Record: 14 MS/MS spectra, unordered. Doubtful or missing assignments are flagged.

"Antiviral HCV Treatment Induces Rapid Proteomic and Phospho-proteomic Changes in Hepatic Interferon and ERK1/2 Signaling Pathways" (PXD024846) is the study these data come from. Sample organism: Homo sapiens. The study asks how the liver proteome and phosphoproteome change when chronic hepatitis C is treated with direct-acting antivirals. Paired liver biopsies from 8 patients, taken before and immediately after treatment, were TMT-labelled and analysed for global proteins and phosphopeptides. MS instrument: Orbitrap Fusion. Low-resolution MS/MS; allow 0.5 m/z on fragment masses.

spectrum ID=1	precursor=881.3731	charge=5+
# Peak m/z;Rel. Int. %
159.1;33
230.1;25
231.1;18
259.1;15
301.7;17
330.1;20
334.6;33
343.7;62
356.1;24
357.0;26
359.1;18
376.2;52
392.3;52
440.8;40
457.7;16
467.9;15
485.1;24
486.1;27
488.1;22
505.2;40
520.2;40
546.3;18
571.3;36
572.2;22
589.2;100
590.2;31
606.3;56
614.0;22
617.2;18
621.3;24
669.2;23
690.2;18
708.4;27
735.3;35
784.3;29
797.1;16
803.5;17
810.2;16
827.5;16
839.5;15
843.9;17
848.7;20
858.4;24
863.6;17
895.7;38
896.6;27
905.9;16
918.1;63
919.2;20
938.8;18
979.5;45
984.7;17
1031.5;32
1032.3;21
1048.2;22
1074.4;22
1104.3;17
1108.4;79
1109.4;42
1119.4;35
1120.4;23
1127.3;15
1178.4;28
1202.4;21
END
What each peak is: none
Peptide candidates: unassigned

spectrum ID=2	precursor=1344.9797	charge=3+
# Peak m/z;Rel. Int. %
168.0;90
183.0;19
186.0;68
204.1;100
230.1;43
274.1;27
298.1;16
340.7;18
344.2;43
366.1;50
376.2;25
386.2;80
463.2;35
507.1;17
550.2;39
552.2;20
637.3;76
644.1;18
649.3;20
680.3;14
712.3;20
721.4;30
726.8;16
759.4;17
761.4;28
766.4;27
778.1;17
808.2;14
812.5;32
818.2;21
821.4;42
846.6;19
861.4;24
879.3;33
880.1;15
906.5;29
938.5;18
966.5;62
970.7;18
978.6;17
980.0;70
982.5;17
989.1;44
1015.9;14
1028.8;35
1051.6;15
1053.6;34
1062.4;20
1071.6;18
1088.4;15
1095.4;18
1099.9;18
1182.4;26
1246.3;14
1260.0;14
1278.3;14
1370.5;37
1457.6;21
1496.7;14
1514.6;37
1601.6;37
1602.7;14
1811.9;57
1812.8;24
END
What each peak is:
ion	m/z
b4-H3PO4++	340.7
y1	376.2
b1	386.2
y2	463.2
y3	550.2
b3-H3PO4	552.2
y4	637.3
b10-H3PO4++	649.3
b4-H3PO4	680.3
b12-H3PO4++	721.4
b11++	726.8
y5	766.4
b13-H3PO4++ or b4	778.1
b14-H3PO4++	821.4
y6-H2O	861.4
y6	879.3
y16++	906.5
b16-H3PO4++	938.5
y7	966.5
y17++	980.0
b7-H3PO4	982.5
b17-H3PO4++	989.1
b17-H2O++	1028.8
b7-H2O or b18-H3PO4++	1062.4
y8	1095.4
y9	1182.4
b21++	1260.0
y11	1370.5
y12	1457.6
y13	1514.6
y14	1601.6
y14 iso1	1602.7
y16	1811.9
y16 iso1	1812.8
Peptide candidates: {"[+229.1629]-RPS[+79.9663]QSSQVSEGSLSSFTFPLSGSSTSESLESSSK[+229.1629]": "weak, 40%", "[+229.1629]-RPSQSSQVS[+79.9663]EGSLSSFTFPLSGSSTSESLESSSK[+229.1629]": "very weak, 35%", "[+229.1629]-RPSQSS[+79.9663]QVSEGSLSSFTFPLSGSSTSESLESSSK[+229.1629]": "very weak, 10%", "[+229.1629]-RPSQS[+79.9663]SQVSEGSLSSFTFPLSGSSTSESLESSSK[+229.1629]": "very weak, 10%"}
The peaks do not settle the modification site.
Taxon: Homo sapiens

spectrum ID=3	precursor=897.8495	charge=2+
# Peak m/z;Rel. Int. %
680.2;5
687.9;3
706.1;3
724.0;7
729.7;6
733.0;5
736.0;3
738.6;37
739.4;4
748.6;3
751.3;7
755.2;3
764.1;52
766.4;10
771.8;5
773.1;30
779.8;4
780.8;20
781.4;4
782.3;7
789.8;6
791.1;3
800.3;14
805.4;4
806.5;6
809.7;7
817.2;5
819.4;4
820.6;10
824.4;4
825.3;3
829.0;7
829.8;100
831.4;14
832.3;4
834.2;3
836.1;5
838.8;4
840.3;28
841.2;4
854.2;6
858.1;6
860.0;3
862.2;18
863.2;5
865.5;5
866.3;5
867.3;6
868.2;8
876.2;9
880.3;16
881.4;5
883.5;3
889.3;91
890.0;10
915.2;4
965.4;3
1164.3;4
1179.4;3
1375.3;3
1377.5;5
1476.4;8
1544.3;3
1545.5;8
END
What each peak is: none
Peptide candidates: unassigned

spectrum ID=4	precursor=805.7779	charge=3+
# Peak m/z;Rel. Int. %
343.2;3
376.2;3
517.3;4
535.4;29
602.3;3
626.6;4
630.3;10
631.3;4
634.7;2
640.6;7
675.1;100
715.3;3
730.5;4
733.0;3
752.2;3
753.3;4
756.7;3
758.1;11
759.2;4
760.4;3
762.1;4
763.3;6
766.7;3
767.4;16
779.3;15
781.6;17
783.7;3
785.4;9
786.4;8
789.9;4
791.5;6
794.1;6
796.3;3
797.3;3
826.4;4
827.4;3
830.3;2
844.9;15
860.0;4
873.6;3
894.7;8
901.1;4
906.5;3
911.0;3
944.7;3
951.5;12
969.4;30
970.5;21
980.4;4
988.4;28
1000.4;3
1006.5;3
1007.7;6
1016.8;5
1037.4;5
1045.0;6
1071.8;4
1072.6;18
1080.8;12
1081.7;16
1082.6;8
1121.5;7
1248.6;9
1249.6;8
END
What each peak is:
ion	m/z
b1	343.2
b3	517.3
b8++	535.4
b4	630.3
b4 iso1	631.3
b11-H3PO4++	675.1
y7-H2O or b13-H3PO4++	767.4
y7	785.4
b6	826.4
b6 iso1	827.4
y15++	844.9
b16-H3PO4++	894.7
y17-H3PO4++	901.1
y18-H3PO4++	944.7
y9-H2O or b17-H3PO4++	951.5
y9	969.4
y9 iso1	970.5
y19-H3PO4++	988.4
b18-H3PO4++	1007.7
b19-H3PO4++	1072.6
y12-H3PO4	1248.6
Peptide candidates: {"[+229.1629]-ISSLPVSRPIS[+79.9663]PSPSAILER": "moderate, 80%", "[+229.1629]-ISSLPVSRPISPS[+79.9663]PSAILER": "very weak, 15%"}
The peaks do not settle the modification site.
Taxon: Homo sapiens

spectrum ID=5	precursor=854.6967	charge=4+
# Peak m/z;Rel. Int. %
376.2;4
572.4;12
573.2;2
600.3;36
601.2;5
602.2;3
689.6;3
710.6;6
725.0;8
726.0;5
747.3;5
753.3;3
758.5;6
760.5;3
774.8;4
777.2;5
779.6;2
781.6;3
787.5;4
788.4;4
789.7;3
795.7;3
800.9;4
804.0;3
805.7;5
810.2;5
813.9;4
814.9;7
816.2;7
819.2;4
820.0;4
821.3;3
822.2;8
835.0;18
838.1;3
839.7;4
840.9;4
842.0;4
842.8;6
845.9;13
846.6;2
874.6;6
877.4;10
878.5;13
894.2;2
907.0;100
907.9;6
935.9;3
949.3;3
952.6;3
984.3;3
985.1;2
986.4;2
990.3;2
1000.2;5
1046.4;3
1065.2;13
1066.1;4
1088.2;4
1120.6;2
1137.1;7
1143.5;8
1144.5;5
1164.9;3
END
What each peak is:
ion	m/z
y10++	572.4
b4-H3PO4	600.3
b4-H3PO4 iso1	601.2
y13++	725.0
y6	747.3
y15++	838.1
y23+++	907.0
y9	1046.4
y17++	1065.2
b17-H3PO4++	1088.2
y10	1143.5
y10 iso1	1144.5
Peptide candidates: {"[+229.1629]-ASET[+79.9663]PPPVAQPK[+229.1629]PEAPHPGLETTLQER": "moderate, 65%", "[+229.1629]-AS[+79.9663]ETPPPVAQPK[+229.1629]PEAPHPGLETTLQER": "very weak, 30%"}
The peaks do not settle the modification site.
Taxon: Homo sapiens

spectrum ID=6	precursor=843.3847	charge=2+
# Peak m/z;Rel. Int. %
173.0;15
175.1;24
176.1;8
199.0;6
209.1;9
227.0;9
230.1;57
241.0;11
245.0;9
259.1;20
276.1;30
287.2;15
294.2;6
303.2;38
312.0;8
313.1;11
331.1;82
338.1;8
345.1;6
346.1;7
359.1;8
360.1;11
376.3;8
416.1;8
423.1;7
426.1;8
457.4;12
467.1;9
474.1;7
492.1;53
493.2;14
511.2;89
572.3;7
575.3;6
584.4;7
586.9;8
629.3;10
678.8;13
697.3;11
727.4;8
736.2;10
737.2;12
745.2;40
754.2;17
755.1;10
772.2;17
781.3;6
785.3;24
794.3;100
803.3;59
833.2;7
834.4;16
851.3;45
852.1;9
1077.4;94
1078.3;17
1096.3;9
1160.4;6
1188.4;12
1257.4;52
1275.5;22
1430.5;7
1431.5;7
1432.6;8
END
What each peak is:
ion	m/z
y1	175.1
y2-NH3	259.1
y2	276.1
a1	303.2
b1	331.1
y7++	426.1
y4-H2O	474.1
y4	492.1
y4 iso1	493.2
b3-H3PO4	511.2
y11-H3PO4++	629.3
y6-H2O	736.2
b5-H3PO4 or y6-NH3	737.2
y6	754.2
y6 iso1	755.1
precursor-H3PO4++	794.3
y7-H2O	833.2
y7	851.3
y9	1077.4
y9 iso1	1078.3
y10-H3PO4	1160.4
y11-H3PO4	1257.4
Peptide candidates: {"[+229.1629]-TPT[+79.9663]PEPFDSETR": "strong, 95%"}
Calculated mass: 1684.7548 Da
Precursor mass error: +0.0 ppm
Cleavages seen: 7 of 11
Taxon: Homo sapiens
Order not fixed by the main ion series: P2-T3, P4-E5, F7-D8, S9-E10

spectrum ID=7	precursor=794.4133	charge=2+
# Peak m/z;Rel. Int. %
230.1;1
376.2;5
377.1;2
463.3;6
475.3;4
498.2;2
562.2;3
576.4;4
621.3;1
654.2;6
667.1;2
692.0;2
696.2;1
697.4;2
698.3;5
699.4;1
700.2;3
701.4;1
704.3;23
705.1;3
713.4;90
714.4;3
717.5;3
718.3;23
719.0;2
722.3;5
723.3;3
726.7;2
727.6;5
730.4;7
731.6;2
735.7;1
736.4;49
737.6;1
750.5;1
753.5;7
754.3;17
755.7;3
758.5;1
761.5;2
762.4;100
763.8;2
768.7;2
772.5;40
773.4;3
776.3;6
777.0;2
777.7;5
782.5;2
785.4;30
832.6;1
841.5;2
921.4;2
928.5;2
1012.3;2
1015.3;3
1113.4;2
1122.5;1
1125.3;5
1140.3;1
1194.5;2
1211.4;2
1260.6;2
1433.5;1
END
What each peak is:
ion	m/z
y1	376.2
b1	377.1
y2	463.3
b3	562.2
y3	576.4
b5-H3PO4	718.3
y5-H2O	754.3
y5	772.5
y5 iso1	773.4
precursor-H2O++	785.4
y6-H3PO4	841.5
y7-H3PO4	928.5
b7	1012.3
b8	1125.3
Peptide candidates: {"[+229.1629]-M[+15.9949]ANSS[+79.9663]PVLSK[+229.1629]": "strong, 95%"}
Calculated mass: 1586.8145 Da
Precursor mass error: -1.5 ppm
Cleavages seen: 6 of 9
Taxon: Homo sapiens
Order not fixed by the main ion series: A2-N3, S4-S5, P6-V7

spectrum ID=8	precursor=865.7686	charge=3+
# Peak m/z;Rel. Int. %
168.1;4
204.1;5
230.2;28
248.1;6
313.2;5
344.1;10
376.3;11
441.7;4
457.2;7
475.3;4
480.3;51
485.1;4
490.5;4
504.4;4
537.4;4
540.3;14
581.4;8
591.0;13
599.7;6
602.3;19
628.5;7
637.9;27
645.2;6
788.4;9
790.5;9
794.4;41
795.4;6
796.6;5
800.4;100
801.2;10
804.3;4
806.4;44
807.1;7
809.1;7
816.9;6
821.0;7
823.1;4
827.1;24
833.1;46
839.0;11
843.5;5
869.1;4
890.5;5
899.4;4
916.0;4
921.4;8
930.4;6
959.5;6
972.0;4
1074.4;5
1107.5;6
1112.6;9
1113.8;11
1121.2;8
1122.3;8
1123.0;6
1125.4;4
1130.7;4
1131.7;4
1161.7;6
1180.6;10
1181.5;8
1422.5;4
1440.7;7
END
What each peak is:
ion	m/z
b1	344.1
y1	376.3
b2	457.2
y4++	480.3
b3-H2O	540.3
y6++	581.4
y3	602.3
y7++	637.9
b5-H2O	794.4
y10-NH3++ or y10-H2O++	800.4
y10++	809.1
precursor-H3PO4+++	833.1
y11-H3PO4++	843.5
y4	959.5
y6	1161.7
Peptide candidates: {"[+229.1629]-NLTSS[+79.9663]S[+79.9663]LNDISDK[+229.1629]PEK[+229.1629]": "moderate, 65%", "[+229.1629]-NLT[+79.9663]SSS[+79.9663]LNDISDK[+229.1629]PEK[+229.1629]": "very weak, 10%", "[+229.1629]-NLTS[+79.9663]SS[+79.9663]LNDISDK[+229.1629]PEK[+229.1629]": "very weak, 5%", "[+229.1629]-NLTS[+79.9663]S[+79.9663]SLNDISDK[+229.1629]PEK[+229.1629]": "very weak, 5%"}
The peaks do not settle the modification site.
Taxon: Homo sapiens

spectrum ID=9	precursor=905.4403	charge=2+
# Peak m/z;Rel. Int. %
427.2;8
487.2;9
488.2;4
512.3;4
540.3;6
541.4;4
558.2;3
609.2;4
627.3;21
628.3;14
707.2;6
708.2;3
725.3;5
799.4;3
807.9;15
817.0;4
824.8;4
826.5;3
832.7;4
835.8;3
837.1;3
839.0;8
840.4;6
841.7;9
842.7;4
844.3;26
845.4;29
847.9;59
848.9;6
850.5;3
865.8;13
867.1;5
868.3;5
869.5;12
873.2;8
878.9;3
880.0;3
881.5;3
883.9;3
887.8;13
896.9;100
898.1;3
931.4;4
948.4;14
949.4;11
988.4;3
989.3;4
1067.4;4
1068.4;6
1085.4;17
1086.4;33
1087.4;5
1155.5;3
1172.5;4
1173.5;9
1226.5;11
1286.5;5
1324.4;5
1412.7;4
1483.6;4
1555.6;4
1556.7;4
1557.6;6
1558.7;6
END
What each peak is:
ion	m/z
b3-H3PO4	427.2
y4	487.2
y4 iso1	488.2
b4-H3PO4	540.3
b5-H3PO4	627.3
b5-H2O	707.2
b5-H2O iso1	708.2
b5	725.3
y7	844.3
b8-H3PO4	868.3
y8	931.4
b8-H2O	948.4
y9	988.4
y10-H2O	1067.4
y10-NH3	1068.4
y10	1085.4
y11-NH3	1155.5
y11	1172.5
Peptide candidates: {"[+229.1629]-AGS[+79.9663]ISPGSPPYPQSR": "very strong, 98%"}
Calculated mass: 1808.8661 Da
Precursor mass error: -0.0 ppm
Cleavages seen: 6 of 14
Taxon: Homo sapiens
Order not fixed by the main ion series: A1-I4, P9-Y11, P12-R15

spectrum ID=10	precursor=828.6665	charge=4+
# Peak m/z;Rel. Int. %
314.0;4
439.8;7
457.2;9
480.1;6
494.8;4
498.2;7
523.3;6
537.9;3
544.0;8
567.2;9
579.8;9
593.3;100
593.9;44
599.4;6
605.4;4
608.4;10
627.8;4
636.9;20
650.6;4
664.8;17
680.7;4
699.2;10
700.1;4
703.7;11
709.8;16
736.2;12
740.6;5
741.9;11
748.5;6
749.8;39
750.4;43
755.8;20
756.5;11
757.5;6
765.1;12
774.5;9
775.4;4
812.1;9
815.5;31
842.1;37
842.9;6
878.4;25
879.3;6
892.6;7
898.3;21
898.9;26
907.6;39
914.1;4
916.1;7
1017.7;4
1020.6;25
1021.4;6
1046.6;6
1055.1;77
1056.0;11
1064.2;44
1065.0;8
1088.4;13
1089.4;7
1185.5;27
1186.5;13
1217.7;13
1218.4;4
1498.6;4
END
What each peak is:
ion	m/z
y8++	439.8
b3-H3PO4	457.2
y4	480.1
b7++	494.8
b8++	523.3
y5	567.2
b9++	579.8
y11++	593.3
b10++	608.4
y12++	636.9
b11++	664.8
y14++	749.8
b13++	765.1
b14++	815.5
y16++	842.1
y8	878.4
y8 iso1	879.3
y17++	892.6
b16-H2O++	898.3
b16++	907.6
b18++	1020.6
b19-H2O++	1055.1
b19++	1064.2
y10	1088.4
y10 iso1	1089.4
y11	1185.5
y11 iso1	1186.5
b22++	1217.7
y14	1498.6
Peptide candidates: {"[+229.1629]-ASS[+79.9663]PHQAGLGLSLTPSPESPPLPDVSAFSR": "moderate, 75%", "[+229.1629]-AS[+79.9663]SPHQAGLGLSLTPSPESPPLPDVSAFSR": "very weak, 20%"}
The peaks do not settle the modification site.
Taxon: Homo sapiens

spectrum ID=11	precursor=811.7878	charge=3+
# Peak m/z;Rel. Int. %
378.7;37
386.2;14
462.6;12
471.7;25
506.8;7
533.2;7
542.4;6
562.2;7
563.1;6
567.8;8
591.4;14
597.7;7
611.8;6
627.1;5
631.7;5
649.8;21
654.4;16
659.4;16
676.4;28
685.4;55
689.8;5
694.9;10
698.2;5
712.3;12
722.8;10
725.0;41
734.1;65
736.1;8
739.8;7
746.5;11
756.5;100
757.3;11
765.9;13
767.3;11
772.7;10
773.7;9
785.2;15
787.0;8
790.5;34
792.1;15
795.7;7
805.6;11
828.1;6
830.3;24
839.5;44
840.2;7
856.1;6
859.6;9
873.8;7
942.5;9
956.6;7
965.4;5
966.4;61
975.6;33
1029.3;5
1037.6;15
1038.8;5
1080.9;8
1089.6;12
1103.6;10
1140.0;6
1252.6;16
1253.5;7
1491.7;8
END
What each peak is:
ion	m/z
y4++	378.7
b2-H3PO4	386.2
b4++ or b5-H3PO4++	471.7
b6-H3PO4++	506.8
b7-H3PO4++	542.4
y2	562.2
b7++	591.4
y10++	627.1
b10-H3PO4++	649.8
y3	659.4
b11-H3PO4++	685.4
b12-H3PO4++ or b11++	734.1
y13++	746.5
y4	756.5
y4 iso1	757.3
b13-H3PO4++	790.5
b13-H2O++	830.3
b13++	839.5
b4	942.5
y6	966.4
y15++	975.6
y7	1037.6
y7 iso1	1038.8
y10	1252.6
y10 iso1	1253.5
y13	1491.7
Peptide candidates: {"[+229.1629]-SS[+79.9663]TK[+229.1629]PAAGGTAPLPPWK[+229.1629]": "moderate, 65%", "[+229.1629]-S[+79.9663]STK[+229.1629]PAAGGTAPLPPWK[+229.1629]": "very weak, 30%"}
The peaks do not settle the modification site.
Taxon: Homo sapiens

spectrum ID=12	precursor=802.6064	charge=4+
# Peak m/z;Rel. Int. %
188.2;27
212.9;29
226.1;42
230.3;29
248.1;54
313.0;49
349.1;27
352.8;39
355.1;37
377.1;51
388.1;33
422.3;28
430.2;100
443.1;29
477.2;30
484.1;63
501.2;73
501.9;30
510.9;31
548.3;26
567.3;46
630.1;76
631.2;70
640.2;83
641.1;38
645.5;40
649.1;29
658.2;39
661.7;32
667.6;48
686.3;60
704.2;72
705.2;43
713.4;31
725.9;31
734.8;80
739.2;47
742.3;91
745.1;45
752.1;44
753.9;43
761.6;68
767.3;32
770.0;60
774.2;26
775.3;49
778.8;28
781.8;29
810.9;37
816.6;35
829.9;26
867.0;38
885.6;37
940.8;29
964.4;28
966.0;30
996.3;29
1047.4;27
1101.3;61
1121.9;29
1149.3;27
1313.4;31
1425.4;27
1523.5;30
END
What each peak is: none
Peptide candidates: not identified

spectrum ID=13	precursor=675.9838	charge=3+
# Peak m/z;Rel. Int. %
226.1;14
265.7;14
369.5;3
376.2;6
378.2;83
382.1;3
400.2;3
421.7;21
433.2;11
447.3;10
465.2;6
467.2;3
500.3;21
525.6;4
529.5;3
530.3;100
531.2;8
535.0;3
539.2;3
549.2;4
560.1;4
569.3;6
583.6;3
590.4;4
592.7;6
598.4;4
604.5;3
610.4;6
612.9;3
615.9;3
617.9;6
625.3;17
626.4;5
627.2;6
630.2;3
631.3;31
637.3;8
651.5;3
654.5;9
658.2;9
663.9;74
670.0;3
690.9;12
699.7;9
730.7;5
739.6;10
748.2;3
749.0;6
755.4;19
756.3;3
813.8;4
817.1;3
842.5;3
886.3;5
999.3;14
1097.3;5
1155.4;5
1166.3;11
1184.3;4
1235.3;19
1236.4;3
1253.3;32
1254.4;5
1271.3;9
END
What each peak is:
ion	m/z
y3++	265.7
y1	376.2
y5++	378.2
y6++	421.7
y2	433.2
y7++	465.2
b7-H3PO4++	500.3
y3	530.3
y3 iso1	531.2
b7++	549.2
b8-H2O++	583.6
b8++	592.7
y10++	615.9
b9-H2O++	627.2
y4	658.2
b11-H3PO4++	699.7
y5	755.4
y5 iso1	756.3
y6	842.5
b6-H3PO4	886.3
b7-H3PO4	999.3
b7	1097.3
b8-H2O	1166.3
b8	1184.3
b9-H2O	1253.3
b9-H2O iso1	1254.4
b9	1271.3
Peptide candidates: {"[+229.1629]-AM[+15.9949]S[+79.9663]T[+79.9663]TSISSPQPGK[+229.1629]": "very weak, 20%", "[+229.1629]-AM[+15.9949]S[+79.9663]TTS[+79.9663]ISSPQPGK[+229.1629]": "very weak, 20%", "[+229.1629]-AM[+15.9949]S[+79.9663]TT[+79.9663]SISSPQPGK[+229.1629]": "very weak, 20%", "[+229.1629]-AM[+15.9949]ST[+79.9663]T[+79.9663]SISSPQPGK[+229.1629]": "very weak, 15%"}
The peaks do not settle the modification site.

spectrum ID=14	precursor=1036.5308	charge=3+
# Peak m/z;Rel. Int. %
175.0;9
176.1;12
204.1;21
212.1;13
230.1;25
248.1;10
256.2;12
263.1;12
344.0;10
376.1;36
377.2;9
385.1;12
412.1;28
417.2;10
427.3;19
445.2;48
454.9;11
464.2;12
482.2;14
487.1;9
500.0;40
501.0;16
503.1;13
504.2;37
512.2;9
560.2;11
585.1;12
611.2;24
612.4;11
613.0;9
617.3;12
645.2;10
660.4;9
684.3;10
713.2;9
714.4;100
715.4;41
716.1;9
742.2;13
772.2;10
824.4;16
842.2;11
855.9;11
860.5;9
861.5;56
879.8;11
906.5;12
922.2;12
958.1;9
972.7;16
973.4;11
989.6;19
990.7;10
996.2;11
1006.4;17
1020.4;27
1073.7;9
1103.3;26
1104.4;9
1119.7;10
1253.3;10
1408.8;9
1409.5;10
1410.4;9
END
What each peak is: none
Peptide candidates: none found